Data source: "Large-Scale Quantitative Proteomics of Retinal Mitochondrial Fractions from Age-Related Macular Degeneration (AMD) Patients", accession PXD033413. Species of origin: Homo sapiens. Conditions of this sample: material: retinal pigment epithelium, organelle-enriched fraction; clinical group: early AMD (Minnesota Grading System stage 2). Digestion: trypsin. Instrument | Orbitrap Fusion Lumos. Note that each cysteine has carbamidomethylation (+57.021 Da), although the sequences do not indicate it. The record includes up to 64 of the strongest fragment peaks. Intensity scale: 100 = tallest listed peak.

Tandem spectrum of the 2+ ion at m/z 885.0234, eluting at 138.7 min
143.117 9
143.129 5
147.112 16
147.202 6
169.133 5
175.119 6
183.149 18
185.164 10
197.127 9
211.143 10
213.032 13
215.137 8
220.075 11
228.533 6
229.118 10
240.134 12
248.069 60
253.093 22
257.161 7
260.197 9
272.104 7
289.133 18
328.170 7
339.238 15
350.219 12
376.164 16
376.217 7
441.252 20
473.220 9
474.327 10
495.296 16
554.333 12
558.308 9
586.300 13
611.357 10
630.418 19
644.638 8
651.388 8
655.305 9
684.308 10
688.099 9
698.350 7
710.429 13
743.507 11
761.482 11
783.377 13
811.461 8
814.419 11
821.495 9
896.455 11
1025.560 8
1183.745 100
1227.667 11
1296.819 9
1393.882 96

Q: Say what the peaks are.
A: 147.112 -> y1 | 260.197 -> y2 | 474.327 -> y4 | 630.418 -> y6 | 743.507 -> y7 | 1183.745 -> y11 | 1296.819 -> y12 | 1393.882 -> y13 | 248.069 -> b2 | 376.164 -> b3 | 473.220 -> b4 | 586.300 -> b5 | 220.075 -> a2 | 558.308 -> a5 | 169.133 -> PV-CO internal | 183.149 -> PI-CO internal | 197.127 -> PV internal | 211.143 -> PI internal | 215.137 -> TL internal | 289.133 -> CK internal | 328.170 -> PVM internal | 339.238 -> KPI internal | 441.252 -> IPVM internal | 554.333 -> PVMLL internal | 611.357 -> PVMLLG internal | 651.388 -> PIPVML internal

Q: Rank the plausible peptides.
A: SCKPIPVMLLGVTLLK [almost certain]

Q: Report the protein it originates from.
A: Solute carrier family 35 member B1 (SLC35B1, P78383), residues 118 to 133.

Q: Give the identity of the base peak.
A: What appears at m/z 1183.745 is y11, namely the last 11 residues (PVMLLGVTLLK), charge 1+.

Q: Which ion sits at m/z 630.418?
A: The signal at m/z 630.418 corresponds to y6, namely the last 6 residues (GVTLLK), charge 1+.

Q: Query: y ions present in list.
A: y1, y2, y4, y6, y7, y11, y12 and y13.